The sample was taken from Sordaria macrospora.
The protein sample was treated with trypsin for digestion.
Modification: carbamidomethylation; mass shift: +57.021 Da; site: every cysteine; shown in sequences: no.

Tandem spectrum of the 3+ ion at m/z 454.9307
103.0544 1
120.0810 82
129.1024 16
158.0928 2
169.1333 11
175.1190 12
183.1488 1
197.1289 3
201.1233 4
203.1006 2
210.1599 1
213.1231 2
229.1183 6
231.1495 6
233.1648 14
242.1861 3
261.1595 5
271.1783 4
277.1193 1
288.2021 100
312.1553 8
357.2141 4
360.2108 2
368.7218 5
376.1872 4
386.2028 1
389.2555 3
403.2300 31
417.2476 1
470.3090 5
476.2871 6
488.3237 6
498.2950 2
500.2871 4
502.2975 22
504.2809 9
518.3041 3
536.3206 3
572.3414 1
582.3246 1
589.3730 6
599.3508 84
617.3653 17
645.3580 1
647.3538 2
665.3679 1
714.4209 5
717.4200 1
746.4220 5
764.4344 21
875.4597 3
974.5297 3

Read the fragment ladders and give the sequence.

With a charge of 3+, the precursor at m/z 454.9307 amounts to 1361.770 Da as a neutral molecule.

y ions in order from the C-terminus, measured from water plus a proton (19.018):
y1 175.1190: +156.1012 = R
y2 288.2021: +113.0831 = L/I
y3 403.2300: +115.0279 = D
y4 502.2975: +99.0675 = V
y5 599.3508: +97.0533 = P
y6 746.4220: +147.0712 = F
y7 875.4597: +129.0377 = E
y8 974.5297: +99.0700 = V
Spacing between the final y ion and MH+: 388.25 = a gap (residues unknown)

For the b series, read from the N-terminus and start from a proton (1.007):
b2 261.1595: +260.1522 = possibly F + L/I (order not shown)
b3 389.2555: +128.0960 = K
b4 488.3237: +99.0682 = V
b5 617.3653: +129.0416 = E
b6 764.4344: +147.0691 = F

That gives [260.1522 Da]KVEFPVDLR; these steps do not settle the rest. Mass does not tell L from I, so L stands for either.

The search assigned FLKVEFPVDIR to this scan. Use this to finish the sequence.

260.1522: FL, 260.152 by calculation
Total: 1361.771 Da calculated, 1361.770 Da from the precursor.

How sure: almost certain
Peak annotations: 120.0810 (imm. F); 158.0928 (y1-NH3); 169.1333 (internal PV-CO); 175.1190 (y1); 197.1289 (internal PV); 201.1233 (internal VE-CO); 229.1183 (internal VE); 233.1648 (a2); 242.1861 (internal LK); 261.1595 (b2); 271.1783 (y2-NH3); 277.1193 (internal EF); 288.2021 (y2); 312.1553 (internal PVD); 357.2141 (internal KVE); 376.1872 (internal VEF); 386.2028 (y3-NH3); 389.2555 (b3); 403.2300 (y3); 470.3090 (b4-H2O); 488.3237 (b4); 502.2975 (y4); 504.2809 (internal KVEF); 582.3246 (y5-NH3); 589.3730 (a5); 599.3508 (y5); 617.3653 (b5); 746.4220 (y6); 764.4344 (b6); 875.4597 (y7); 974.5297 (y8)